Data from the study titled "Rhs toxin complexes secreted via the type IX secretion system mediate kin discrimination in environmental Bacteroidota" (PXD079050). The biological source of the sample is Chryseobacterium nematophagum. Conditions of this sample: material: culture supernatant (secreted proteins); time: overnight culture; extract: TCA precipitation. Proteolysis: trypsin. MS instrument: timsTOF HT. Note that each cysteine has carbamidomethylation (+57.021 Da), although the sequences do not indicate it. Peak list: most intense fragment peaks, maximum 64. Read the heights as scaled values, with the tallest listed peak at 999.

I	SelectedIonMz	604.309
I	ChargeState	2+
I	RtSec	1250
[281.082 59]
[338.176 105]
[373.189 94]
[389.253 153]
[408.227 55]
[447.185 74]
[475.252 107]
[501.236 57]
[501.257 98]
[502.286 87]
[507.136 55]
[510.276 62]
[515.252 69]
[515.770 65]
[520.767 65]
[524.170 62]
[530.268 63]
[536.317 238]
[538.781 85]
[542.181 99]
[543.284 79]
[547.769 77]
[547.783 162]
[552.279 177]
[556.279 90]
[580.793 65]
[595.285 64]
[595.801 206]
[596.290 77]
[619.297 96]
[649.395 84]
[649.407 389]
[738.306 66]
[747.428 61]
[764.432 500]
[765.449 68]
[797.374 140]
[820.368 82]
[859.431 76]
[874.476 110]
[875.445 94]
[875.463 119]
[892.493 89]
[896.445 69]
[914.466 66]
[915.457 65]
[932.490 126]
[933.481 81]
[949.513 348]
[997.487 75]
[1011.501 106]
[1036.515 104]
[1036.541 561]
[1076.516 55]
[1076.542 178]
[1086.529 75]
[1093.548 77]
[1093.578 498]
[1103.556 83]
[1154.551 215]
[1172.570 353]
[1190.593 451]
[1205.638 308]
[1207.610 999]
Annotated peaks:
389.253 y(3)
536.317 y(4)
649.407 y(5)
764.432 y(6)
892.493 y(7)
949.513 y(8)
475.252 y(8)^2+
1036.541 y(9)
1093.578 y(10)
874.476 y(7)-18
875.463 y(7)-17
932.490 y(8)-17
1076.542 y(10)-17
538.781 y(10)-17^2+
542.181 b(6)-17
595.801 precursor-17^2+
1207.610 precursor
Potential peptides:
* NGSGQDLFNKK (prob. 99%)
Monoisotopic mass: 1206.5993 Da
Intensity explained: 50%
Bond coverage: 8 of 10
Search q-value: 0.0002
Precursor neutral mass: 1206.603 Da